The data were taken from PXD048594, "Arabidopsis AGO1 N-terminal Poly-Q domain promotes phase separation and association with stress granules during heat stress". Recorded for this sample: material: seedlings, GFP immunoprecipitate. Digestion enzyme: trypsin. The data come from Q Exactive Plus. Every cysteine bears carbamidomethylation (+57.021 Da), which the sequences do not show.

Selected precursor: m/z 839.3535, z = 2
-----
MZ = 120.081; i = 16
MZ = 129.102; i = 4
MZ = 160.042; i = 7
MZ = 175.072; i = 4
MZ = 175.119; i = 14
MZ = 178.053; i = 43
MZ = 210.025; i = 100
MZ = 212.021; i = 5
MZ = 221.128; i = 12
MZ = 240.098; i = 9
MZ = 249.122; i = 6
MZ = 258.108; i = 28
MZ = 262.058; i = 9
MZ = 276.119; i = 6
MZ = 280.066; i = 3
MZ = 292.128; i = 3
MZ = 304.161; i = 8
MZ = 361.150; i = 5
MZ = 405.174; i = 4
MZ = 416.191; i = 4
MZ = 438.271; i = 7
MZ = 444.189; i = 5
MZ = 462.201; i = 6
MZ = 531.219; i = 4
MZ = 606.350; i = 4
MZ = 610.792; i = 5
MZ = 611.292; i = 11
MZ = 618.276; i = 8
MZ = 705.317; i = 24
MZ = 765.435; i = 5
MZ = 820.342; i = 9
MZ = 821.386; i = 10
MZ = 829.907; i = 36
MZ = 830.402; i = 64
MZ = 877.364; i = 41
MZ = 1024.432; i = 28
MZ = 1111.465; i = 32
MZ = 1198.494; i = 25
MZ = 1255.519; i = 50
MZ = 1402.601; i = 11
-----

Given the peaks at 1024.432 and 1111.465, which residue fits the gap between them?
The match is serine (S): gap 87.033, residue mass 87.032.

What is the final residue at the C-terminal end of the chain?
Arginine, i.e. R.

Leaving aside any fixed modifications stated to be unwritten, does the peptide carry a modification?
No.

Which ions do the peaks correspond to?
- y12+, 1255.519
- y8+, 877.364
- y10+, 1111.465
- y9+, 1024.432
- b3-H2O+, 258.108
- y11+, 1198.494
- y6+, 705.317
- Imm-F, 120.081
- y1+, 175.119
- internal TF-CO, 221.128
- y7+, 820.342
- y2+, 304.161
- internal TF, 249.122
- b3+, 276.119
- b5-H2O+, 462.201
- b4-H2O+, 405.174
- b2+, 175.072
- internal FGS, 292.128

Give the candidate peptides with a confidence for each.
1. SSTFGSSFGDSGQEER (prob. 99%)

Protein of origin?
Eukaryotic translation initiation factor 4B1 (EIF4B1, Q9LIN5), residues 237 to 252; the same sequence is also encoded elsewhere (other genes: 3).

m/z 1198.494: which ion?
It is y11+ at m/z 1198.494: the last 11 residues (SSFGDSGQEER), charge 1+.